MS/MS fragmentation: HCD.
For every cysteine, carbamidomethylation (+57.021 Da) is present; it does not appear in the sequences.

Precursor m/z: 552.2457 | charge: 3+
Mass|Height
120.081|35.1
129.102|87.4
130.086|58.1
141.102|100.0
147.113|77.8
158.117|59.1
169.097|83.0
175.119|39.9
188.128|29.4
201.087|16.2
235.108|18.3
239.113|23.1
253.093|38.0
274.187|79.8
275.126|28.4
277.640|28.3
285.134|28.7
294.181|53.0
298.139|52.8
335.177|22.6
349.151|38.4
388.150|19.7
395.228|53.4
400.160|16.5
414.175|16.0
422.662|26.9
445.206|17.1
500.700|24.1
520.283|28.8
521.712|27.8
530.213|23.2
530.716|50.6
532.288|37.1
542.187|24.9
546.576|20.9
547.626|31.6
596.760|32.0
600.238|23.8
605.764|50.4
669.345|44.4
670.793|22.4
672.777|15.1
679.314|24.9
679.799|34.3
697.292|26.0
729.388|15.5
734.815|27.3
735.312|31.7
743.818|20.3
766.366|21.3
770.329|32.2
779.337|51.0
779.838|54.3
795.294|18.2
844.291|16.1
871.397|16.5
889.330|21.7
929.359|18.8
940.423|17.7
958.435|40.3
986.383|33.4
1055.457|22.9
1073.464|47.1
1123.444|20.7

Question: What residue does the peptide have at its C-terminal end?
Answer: That is lysine (K).

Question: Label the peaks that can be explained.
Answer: 120.081 (imm(F)); 129.102 (y1-H2O); 130.086 (y1-NH3); 141.102 (a2); 147.113 (y1); 169.097 (b2); 201.087 (internal-AE); 239.113 (internal-HT); 253.093 (internal-HD); 275.126 (internal-HH); 285.134 (internal-FH); 294.181 (y2); 298.139 (b3); 335.177 (y5++); 349.151 (b6++); 395.228 (y3); 400.160 (internal-FHD); 414.175 (internal-EFH); 445.206 (b4); 532.288 (y4); 596.760 (y10-H2O++); 605.764 (y10++); 669.345 (y5); 697.292 (b6); 734.815 (y12-H2O++); 735.312 (y12-NH3++); 743.818 (y12++); 766.366 (y6-H2O); 770.329 (y13-H2O++); 779.337 (y13++); 779.838 (y13++ M+1); 871.397 (y7); 940.423 (y8-H2O); 958.435 (y8); 986.383 (b9); 1055.457 (y9-H2O); 1073.464 (y9); 1123.444 (b10)

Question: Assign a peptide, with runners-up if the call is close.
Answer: PAEFHDSSDHHTFK
How sure: 0.99